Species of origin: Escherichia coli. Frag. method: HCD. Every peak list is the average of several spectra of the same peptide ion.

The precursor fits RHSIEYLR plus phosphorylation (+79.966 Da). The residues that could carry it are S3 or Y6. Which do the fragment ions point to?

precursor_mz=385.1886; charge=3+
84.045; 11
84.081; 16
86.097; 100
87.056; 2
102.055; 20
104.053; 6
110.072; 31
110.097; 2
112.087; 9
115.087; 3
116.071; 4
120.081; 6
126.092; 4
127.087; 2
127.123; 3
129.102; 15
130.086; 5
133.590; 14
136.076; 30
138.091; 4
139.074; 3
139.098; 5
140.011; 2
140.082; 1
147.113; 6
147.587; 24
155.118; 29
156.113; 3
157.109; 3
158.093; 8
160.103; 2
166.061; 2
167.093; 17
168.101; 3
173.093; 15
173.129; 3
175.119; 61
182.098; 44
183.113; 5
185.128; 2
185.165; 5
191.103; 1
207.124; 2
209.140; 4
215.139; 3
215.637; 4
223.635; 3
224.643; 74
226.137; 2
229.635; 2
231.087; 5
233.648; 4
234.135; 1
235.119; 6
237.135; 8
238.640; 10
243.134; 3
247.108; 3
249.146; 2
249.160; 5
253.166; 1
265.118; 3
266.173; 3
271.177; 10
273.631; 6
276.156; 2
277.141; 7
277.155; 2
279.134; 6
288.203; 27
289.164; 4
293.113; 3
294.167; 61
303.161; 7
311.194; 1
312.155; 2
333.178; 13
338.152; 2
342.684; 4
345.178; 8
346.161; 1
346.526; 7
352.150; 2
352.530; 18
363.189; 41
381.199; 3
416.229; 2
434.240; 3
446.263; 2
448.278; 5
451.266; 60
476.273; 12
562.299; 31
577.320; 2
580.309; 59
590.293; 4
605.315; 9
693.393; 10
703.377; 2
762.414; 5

The site turns out to be S3: RHS(ph)IEYLR. There is a fit between y3 at 451.266, y4 at 580.309 and y5 at 693.393 and S3, and none between y3 at 451.266, y4 at 580.309 and y5 at 693.393 and Y6.

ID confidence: 0.99
What each peak is:
175.119	y1
288.203	y2
451.266	y3
226.137	y3²⁺
580.309	y4
693.393	y5
294.167	b2
147.587	b2²⁺
231.087	b3²⁺
352.150	b5²⁺
157.109	y1-H2O
158.093	y1-NH3
271.177	y2-NH3
434.240	y3-NH3
562.299	y4-H2O
762.414	y6-H3PO4
276.156	b2-H2O
277.141	b2-NH3
139.074	b2-NH3²⁺
363.189	b3-H3PO4
182.098	b3-H3PO4²⁺
476.273	b4-H3PO4
238.640	b4-H3PO4²⁺
605.315	b5-H3PO4
303.161	b5-H3PO4²⁺
266.173	a2
352.530	precursor-H3PO4³⁺
215.139	internal-IE-CO
243.134	internal-IE
249.160	internal-YL-CO
265.118	internal-EY-CO
277.155	internal-YL
293.113	internal-EY
84.045	immonium E-H2O
86.097	immonium L/I
102.055	immonium E
110.072	immonium H
112.087	immonium R-NH3
136.076	immonium Y